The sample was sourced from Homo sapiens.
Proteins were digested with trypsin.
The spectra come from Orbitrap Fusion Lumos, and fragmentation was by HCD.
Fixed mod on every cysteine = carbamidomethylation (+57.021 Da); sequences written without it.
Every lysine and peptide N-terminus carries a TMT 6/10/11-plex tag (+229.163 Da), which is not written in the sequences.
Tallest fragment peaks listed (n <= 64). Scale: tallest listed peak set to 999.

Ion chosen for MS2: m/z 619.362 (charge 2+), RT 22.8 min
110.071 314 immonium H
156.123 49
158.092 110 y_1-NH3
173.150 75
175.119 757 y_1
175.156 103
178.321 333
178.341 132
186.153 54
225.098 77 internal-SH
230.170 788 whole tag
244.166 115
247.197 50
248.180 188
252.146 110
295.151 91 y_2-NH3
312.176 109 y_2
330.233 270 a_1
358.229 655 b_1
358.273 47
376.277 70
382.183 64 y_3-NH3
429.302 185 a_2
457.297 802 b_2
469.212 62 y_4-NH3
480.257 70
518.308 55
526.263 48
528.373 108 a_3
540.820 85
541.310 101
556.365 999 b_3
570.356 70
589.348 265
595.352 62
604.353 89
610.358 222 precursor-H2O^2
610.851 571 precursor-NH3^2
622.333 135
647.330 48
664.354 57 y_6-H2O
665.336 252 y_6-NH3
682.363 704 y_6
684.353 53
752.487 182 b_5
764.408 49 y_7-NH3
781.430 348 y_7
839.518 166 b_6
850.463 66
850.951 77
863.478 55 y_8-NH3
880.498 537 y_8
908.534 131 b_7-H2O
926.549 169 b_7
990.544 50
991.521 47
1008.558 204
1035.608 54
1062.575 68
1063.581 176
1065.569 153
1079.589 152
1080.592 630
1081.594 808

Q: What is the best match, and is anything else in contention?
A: QVVPVSSHR
Probability: 99%

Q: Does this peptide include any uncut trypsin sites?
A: Count: 0.

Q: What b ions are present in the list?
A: b1, b2, b3, b5, b6 and b7.